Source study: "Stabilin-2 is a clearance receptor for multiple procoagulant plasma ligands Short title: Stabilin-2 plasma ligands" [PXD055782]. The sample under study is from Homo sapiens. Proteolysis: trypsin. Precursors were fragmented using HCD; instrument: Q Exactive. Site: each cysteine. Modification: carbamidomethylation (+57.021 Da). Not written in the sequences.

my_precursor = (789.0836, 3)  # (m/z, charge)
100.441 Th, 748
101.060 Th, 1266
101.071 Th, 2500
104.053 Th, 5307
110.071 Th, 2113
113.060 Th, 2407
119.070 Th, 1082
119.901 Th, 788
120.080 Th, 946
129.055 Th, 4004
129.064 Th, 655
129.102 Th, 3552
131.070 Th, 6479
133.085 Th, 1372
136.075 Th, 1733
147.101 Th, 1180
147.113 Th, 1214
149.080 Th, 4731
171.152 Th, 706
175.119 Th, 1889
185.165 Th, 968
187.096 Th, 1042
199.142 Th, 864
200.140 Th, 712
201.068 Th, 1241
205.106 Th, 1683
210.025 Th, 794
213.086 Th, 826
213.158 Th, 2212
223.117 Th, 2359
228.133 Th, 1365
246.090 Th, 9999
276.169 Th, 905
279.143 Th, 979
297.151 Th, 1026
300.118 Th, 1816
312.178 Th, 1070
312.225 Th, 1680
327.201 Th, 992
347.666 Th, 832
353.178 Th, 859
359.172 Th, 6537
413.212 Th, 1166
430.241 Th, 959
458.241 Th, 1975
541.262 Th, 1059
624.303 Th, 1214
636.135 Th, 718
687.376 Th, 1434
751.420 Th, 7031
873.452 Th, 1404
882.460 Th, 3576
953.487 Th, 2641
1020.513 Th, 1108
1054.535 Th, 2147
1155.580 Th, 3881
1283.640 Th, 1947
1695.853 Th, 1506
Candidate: MNLVVIPDSLQTTAMPQTLHR
Certainty: 0.99
Theoretical neutral mass: 2364.2294 Da
Mass error: -0.2 ppm
Bond coverage: 12 of 20
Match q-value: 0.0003
Protein match: Immunoglobulin superfamily member 3 (IGSF3, O75054)
Observed mass: 2364.229 Da
Ion assignments: 246.09 b2, 751.42 y6, 359.17 b3, 104.05 imm M, 1155.58 y10, 882.46 b8, 953.49 y8, 101.07 imm Q, 213.16 internal LV, 1054.54 y9, 110.07 imm H, 458.24 b4, 1283.64 y11, 175.12 y1, 300.12 internal PDS, 312.23 internal LVV, 1695.85 y15, 228.13 internal NL, 312.18 y2, 541.26 internal PDSLQ, 327.20 internal NLV, 185.17 internal LV-CO, 199.14 internal VV, 213.09 internal PD, 200.14 internal NL-CO